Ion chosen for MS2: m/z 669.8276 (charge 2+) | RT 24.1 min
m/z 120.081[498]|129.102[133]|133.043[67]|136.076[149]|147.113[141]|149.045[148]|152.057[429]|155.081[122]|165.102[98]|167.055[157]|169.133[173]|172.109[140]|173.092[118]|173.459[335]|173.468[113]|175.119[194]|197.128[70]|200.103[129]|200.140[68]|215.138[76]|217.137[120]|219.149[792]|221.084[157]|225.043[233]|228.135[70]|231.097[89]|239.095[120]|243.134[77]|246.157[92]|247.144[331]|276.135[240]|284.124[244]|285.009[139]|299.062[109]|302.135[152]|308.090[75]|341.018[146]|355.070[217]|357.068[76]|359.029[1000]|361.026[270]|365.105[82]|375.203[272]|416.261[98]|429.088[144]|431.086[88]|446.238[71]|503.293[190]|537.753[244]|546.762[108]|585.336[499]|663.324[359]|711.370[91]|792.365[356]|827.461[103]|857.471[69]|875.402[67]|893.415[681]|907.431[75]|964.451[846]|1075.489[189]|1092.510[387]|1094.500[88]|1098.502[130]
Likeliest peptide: VFQATEC[Carbamidomethyl]SGLAR
Reliability: high
Other contenders: none in contention
PTMs: carbamidomethylation on C7
Calculated mass: 1337.6398 Da
Precursor error: +0.6 ppm
Bond coverage: 9 of 11
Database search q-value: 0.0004
Precursor neutral mass: 1337.641 Da
Stretches of unproven order: V1-F2, G9-L10
Fragment assignments:
- immonium F, 120.081
- immonium C(cam), 133.043
- internal-AT-H2O, 155.081
- internal-QA-CO, 172.109
- internal-AT, 173.092
- y1, 175.119
- internal-QA, 200.103
- a2, 219.149
- internal-TE, 231.097
- y2, 246.157
- b2, 247.144
- internal-FQ, 276.135
- internal-ATE-H2O, 284.124
- internal-ATE, 302.135
- b3, 375.203
- y4, 416.261
- b4, 446.238
- y5, 503.293
- y10-H2O++, 537.753
- y10++, 546.762
- y6, 663.324
- y7, 792.365
- y8-H2O, 875.402
- y8, 893.415
- y9, 964.451
- b10-H2O, 1075.489
- y10, 1092.510

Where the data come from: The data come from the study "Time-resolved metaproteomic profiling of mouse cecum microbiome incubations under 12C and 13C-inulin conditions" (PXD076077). Digestion: trypsin. Run on Orbitrap Fusion, fragmented with HCD.